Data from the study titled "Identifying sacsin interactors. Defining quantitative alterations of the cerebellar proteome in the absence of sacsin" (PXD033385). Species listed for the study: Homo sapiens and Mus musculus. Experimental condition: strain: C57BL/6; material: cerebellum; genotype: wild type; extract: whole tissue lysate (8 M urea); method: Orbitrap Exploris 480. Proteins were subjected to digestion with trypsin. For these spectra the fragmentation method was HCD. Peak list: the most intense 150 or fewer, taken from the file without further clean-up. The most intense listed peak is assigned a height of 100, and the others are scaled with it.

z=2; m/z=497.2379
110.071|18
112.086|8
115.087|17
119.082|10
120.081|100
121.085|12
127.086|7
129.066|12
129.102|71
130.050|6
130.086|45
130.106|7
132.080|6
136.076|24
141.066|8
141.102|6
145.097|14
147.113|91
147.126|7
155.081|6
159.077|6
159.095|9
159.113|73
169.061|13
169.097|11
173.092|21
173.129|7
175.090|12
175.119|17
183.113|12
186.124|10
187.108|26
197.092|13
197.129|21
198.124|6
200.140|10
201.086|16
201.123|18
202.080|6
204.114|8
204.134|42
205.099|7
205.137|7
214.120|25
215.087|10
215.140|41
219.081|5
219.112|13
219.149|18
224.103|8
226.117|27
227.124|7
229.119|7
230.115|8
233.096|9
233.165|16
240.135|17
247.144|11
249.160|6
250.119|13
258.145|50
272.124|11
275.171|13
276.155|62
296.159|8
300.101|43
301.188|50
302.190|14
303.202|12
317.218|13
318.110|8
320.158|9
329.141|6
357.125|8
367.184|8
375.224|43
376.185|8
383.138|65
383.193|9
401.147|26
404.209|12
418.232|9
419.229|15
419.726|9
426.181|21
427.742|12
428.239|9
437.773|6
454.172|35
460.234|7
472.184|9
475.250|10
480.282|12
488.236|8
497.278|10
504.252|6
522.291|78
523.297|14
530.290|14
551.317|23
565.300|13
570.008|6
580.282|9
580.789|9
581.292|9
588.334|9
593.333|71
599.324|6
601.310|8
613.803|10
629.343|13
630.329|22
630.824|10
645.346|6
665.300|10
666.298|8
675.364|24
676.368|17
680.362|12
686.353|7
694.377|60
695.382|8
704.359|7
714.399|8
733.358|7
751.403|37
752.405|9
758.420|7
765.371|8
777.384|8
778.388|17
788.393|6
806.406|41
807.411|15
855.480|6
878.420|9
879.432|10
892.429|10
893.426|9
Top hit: [Glu->pyro-Glu]-EGMTAFVEK - 0.75
Ion assignments: 147.113 (y1), 276.155 (y2), 375.224 (y3), 522.291 (y4), 593.333 (y5), 694.377 (y6), 169.061 (b2), 300.101 (b3), 401.147 (b4), 472.184 (b5), 129.102 (y1-H2O), 130.086 (y1-NH3), 258.145 (y2-H2O), 404.209 (y7-H2O++), 383.138 (b4-H2O), 454.172 (b5-H2O), 141.066 (a2), 488.236 (parent-H2O++), 320.158 (internal TAF), 376.185 (internal FVE), 419.229 (internal TAFV), 120.081 (imm(F)), 121.085 (imm(F) isotope), 130.106 (y1-H2O isotope), 523.297 (y4 isotope), 695.382 (y6 isotope)